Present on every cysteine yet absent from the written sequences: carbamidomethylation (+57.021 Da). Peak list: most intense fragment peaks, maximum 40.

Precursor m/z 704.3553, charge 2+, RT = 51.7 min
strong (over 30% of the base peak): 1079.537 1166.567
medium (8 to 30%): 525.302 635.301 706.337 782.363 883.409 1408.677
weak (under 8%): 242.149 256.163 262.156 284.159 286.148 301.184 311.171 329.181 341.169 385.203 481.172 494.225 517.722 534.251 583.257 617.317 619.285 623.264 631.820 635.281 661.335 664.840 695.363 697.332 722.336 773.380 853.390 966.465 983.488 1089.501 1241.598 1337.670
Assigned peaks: 534.25 is y5, 635.30 is y6 +T, 782.36 is y7 +F, 883.41 is y8 +T, 1079.54 is y10 +PV, 1166.57 is y11 +S, 242.15 is b3 +AGL, 329.18 is b4 +S, 525.30 is b6 +PV, 631.82 is y12-NH3++, 311.17 is b4-H2O, 301.18 is a4, 284.16 is internal-SPV
Peptide matches:
1. AGLSPVTFTSADNK	fairly high
Monoisotopic mass: 1406.7042 Da; Error: -5.8 ppm; Cleavages seen: 6 of 13; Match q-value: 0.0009; Termini: one end was not made by the enzyme; Stretches of unproven order: A1-L3, P5-V6, S10-K14

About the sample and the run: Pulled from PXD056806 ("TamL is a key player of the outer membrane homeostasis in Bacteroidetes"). This sample is of Flavobacterium johnsoniae origin. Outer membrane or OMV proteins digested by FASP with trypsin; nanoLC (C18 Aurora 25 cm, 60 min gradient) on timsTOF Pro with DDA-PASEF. Cleaved with trypsin. The mass spectrometer used for acquisition was timsTOF Pro.